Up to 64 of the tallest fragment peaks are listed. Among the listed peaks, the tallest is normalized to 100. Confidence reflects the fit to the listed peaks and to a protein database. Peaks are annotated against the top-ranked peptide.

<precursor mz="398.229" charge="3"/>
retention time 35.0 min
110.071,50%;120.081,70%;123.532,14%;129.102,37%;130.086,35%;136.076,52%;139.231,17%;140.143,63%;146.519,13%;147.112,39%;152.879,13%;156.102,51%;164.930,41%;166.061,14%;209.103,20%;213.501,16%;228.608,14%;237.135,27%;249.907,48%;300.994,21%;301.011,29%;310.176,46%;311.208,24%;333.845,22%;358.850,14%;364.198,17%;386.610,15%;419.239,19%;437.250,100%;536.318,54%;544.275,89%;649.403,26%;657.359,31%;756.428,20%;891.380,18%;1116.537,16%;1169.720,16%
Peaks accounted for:
147.112,y_1 +K
310.176,y_2 +Y
544.275,y_4 +FS
657.359,y_5 +I
756.428,y_6 +V
437.250,b_3 +K(lac)VH
536.318,b_4 +V
649.403,b_5 +I
129.102,y_1-H2O
130.086,y_1-NH3
419.239,b_3-H2O
237.135,internal VH
110.071,Imm-H
120.081,Imm-F
136.076,Imm-Y
Matches:
  K(lac)VHVIFSYK: 90%
Molecular formula: C58H89N13O14
Theoretical neutral mass: 1191.6652 Da
Explained intensity: 57%
Bonds covered: 5 of 8
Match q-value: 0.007
Observed mass: 1191.665 Da

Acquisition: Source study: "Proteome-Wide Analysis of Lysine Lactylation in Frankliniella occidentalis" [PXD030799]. The material is from Frankliniella sp. BIOUG14947-G11. Conditions of this sample: material: whole insect; extract: anti-lactyllysine immunoaffinity enrichment. The digest was prepared with trypsin. Acquired on Q Exactive HF with HCD.